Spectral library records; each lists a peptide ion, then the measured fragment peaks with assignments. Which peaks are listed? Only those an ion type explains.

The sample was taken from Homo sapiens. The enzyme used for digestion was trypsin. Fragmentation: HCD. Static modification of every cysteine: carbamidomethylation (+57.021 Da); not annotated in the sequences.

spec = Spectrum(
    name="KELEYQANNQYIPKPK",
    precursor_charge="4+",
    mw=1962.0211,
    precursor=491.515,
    mass=[129.103, 136.076, 147.113, 186.088, 226.156, 240.135, 243.109, 243.135, 244.166, 258.146, 292.130, 353.219, 357.153, 371.230, 372.261, 469.315, 482.263, 494.286, 500.273, 520.219, 542.795, 578.314, 582.400, 586.829, 635.344, 645.328, 663.337, 745.464, 791.404, 856.499, 873.525, 987.562],
    h=[27, 100, 8, 7, 46, 8, 6, 5, 79, 13, 10, 6, 6, 15, 7, 87, 14, 5, 51, 5, 6, 6, 22, 14, 6, 9, 31, 27, 9, 6, 7, 5],
    annotation=["y1-H2O+", "imm. Y", "y1+", "internal-AN", "y2-H2O+", "b2-H2O+", "internal-NQ", "internal-EL", "y2+", "b2+", "internal-YQ", "b3-H2O+", "internal-NNQ", "b3+", "y3+", "y4+", "b4-H2O+", "y8++", "b4+", "internal-NNQY", "y9-NH3++", "y10-NH3++", "y5+", "y10++", "a5+", "b5-H2O+", "b5+", "y6+", "b6+", "y7-NH3+", "y7+", "y8+"]
)
Est. probability: 99%